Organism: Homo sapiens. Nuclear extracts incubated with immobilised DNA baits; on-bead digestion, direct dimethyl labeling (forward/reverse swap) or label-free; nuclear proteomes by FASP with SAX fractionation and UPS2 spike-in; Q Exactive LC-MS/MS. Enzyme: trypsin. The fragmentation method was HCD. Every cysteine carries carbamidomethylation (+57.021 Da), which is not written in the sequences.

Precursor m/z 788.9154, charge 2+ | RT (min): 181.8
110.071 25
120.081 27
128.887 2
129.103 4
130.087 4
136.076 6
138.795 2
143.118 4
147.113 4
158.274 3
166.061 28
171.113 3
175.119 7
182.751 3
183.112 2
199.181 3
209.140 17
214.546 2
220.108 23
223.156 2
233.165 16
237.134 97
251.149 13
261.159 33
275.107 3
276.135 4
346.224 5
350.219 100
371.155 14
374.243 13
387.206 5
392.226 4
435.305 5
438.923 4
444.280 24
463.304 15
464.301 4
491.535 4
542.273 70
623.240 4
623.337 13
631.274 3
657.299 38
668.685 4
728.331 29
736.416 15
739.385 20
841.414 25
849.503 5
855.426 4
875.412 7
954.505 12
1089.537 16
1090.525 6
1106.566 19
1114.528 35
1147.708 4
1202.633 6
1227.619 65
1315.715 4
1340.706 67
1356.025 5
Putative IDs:
  VHLLCLLAN(deam)GFYR, probable
Calculated monoisotopic mass: 1575.8232 Da | Matched intensity: 70% | Protein match: DNA repair protein complementing XP-C cells (XPC, Q01831) | Protein positions: 208-220 | Species: Homo sapiens | Observed mass: 1575.816 Da
Explained peaks:
110.07,imm. H
120.08,imm. F
136.08,imm. Y
175.12,y_1
209.14,a_2
223.16,int HL-CO
237.13,b_2
251.15,int HL
350.22,b_3
387.21,int LLC
435.31,a_4
463.30,b_4
542.27,y_4
623.34,b_5
657.30,y_5
728.33,y_6
736.42,b_6
739.39,y_12++
841.41,y_7
849.50,b_7
954.51,y_8
1114.53,y_9
1227.62,y_10
1340.71,y_11